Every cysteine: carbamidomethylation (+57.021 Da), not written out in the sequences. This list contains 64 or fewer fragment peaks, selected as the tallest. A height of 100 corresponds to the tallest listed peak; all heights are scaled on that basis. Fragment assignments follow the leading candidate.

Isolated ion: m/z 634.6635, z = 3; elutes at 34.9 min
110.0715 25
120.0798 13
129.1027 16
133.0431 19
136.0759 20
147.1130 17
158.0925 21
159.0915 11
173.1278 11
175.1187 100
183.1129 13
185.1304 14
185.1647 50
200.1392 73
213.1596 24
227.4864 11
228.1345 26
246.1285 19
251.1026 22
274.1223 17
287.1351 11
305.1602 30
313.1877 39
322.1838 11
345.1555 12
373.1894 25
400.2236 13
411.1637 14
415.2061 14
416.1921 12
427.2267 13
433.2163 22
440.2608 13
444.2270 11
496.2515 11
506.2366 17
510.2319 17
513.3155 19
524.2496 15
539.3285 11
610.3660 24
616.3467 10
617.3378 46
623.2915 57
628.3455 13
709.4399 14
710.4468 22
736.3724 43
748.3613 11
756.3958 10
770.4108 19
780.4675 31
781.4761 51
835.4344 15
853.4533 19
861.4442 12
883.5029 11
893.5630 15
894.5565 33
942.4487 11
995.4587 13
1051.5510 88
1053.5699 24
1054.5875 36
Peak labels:
y1 +R	175.1187
y3 +PQ	400.2236
y4 +L	513.3155
y5 +D	628.3455
y6 +Q	756.3958
y7 +P	853.4533
y7^2	427.2267
y9 +PT	1051.5510
b2 +NL	228.1345
y1-17	158.0925
y7-18	835.4344
a2	200.1392
int. TGDH	411.1637
immonium H	110.0715
Proposed sequence: NLVTGDHIPTPQDLPQR with an M+1 precursor, fairly confident, 90%
PTMs: none; Chemical formula: C82H133N25O27; Measured neutral mass: 1900.969 Da (M+1 peak); Stretches of unproven order: N1-L2, V3-I8, P9-T10, P15-Q16
Further peaks fit a co-eluting peptide: VLCLAVAVGHVK (2+), giving y1 147.1130, b2 213.1596, b3 373.1894, y4 440.2608, y5 539.3285, y6 610.3660, y7 709.4399, y8 780.4675, b9 883.5029

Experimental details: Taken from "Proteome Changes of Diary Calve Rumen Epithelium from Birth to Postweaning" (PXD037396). Species: Bos taurus. Experimental condition: strain: Holstein; material: rumen epithelium. Peptides were produced with trypsin as the protease. Acquired on Q Exactive HF with HCD.